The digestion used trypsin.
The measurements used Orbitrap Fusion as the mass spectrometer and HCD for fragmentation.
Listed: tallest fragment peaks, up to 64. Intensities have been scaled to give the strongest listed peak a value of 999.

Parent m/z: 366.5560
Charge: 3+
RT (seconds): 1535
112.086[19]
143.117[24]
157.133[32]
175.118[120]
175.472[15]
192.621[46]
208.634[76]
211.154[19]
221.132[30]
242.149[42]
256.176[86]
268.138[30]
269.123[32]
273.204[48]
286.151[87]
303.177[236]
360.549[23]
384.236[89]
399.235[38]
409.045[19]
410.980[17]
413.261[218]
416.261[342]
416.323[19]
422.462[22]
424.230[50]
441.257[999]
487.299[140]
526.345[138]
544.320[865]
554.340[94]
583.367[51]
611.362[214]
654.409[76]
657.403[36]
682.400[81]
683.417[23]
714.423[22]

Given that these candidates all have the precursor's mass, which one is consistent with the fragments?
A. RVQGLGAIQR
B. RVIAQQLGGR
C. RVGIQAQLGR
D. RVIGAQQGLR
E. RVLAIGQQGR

RVQGLGAIQR, labeled A. Matches among the b and y ions: 16 for A, 2 for B, 4 for C, 2 for D and 2 for E.

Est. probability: 99%
Interpreted peaks: y1 175.118 | y2 303.177 | y3 416.261 | y3^2 208.634 | y4 487.299 | y5 544.320 | y6 657.403 | y7 714.423 | b2 256.176 | b3 384.236 | b3^2 192.621 | b4 441.257 | b4^2 221.132 | b5 554.340 | b6 611.362 | b7 682.400 | y2-NH3 286.151 | y3-NH3 399.235 | b4-NH3 424.230 | a4 413.261 | a5 526.345 | a6 583.367 | a7 654.409 | precursor-H2O^3 360.549 | internal IQ 242.149 | imm R-NH3 112.086